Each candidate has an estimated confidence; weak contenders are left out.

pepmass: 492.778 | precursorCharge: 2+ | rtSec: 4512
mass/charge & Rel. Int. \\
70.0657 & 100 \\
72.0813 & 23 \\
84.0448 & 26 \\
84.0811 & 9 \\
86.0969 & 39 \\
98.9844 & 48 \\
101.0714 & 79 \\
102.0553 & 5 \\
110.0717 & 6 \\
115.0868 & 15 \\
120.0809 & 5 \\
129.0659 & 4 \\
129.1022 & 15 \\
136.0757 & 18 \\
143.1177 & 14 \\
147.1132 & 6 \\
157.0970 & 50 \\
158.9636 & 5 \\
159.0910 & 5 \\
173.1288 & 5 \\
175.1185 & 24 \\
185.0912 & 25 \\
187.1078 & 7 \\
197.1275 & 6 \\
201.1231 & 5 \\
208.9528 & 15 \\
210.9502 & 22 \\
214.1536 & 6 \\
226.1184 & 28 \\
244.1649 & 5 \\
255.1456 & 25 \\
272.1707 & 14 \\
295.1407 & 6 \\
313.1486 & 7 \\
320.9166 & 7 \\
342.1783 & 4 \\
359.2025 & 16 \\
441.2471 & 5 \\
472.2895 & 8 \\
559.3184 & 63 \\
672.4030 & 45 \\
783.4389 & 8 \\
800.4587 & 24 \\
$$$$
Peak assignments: y(1) +R at 175.1185; y(2) +P at 272.1707; y(3) +S at 359.2025; y(4) +L at 472.2895; y(5) +S at 559.3184; y(6) +L at 672.4030; y(7) +Q at 800.4587; b(2) +SP at 185.0912; b(3) +Q at 313.1486; y(2)-NH3 at 255.1456; y(3)-NH3 at 342.1783; y(7)-NH3 at 783.4389; b(3)-H2O at 295.1407; a(2) at 157.0970; int. LS-CO at 173.1288; int. LS at 201.1231; int. PQ at 226.1184; P immonium at 70.0657; Q-NH3 immonium at 84.0448; L/I immonium at 86.0969; Q immonium at 101.0714
Best hit: SPQLSLSPR
Match confidence: almost certain, 99%
Modified residues: none | Chemical formula: C42H73N13O14 | Bond coverage: 7 of 8 | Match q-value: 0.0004 | From protein: Protein Wiz (WIZ, O95785) | Protein's organism: Homo sapiens | Observed mass: 983.541 Da | Stretches of unproven order: S1-P2

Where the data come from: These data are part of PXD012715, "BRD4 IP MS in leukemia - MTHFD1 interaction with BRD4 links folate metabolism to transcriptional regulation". Sample organism: Homo sapiens. Experimental condition: strain: MV4-11; material: nuclear extract of leukemia cells; treatment: anti-BRD4 pull-down; extract: BRD4 immunopurification, on-bead digest. Digestion protease: trypsin. The peptide ions were fragmented by HCD; the mass spectrometer was Q Exactive.